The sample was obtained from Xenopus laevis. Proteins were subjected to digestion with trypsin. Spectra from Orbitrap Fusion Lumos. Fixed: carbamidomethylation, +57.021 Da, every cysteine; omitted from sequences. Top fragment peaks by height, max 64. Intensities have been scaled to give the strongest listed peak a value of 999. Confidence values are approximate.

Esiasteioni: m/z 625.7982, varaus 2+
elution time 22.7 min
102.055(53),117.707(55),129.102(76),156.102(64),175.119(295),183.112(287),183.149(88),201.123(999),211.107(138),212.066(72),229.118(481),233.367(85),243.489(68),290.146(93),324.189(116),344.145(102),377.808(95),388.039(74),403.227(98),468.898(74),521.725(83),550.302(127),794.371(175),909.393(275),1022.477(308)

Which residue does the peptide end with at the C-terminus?
R = arginine.

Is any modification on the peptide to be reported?
No, none.

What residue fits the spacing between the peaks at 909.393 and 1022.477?
Gap 113.084: leucine or isoleucine (L/I), residue mass 113.084.

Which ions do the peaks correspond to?
| m/z | ion |
|---|---|
| 175.119 | y1 +R |
| 290.146 | y2 +D |
| 403.227 | y3 +L |
| 550.302 | y4 +F |
| 794.371 | y6 +DE |
| 909.393 | y7 +D |
| 1022.477 | y8 +L |
| 229.118 | b2 +EV |
| 211.107 | b2-H2O |
| 324.189 | b3-H2O |
| 102.055 | a1 |
| 201.123 | a2 |
| 344.145 | int(LDD) |

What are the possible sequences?
* EVLDDEFLDR - 99%

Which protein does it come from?
FA complementation group C L homeolog isoform X1 (fancc.L, A0A1L8HYI1), residues 212 to 221.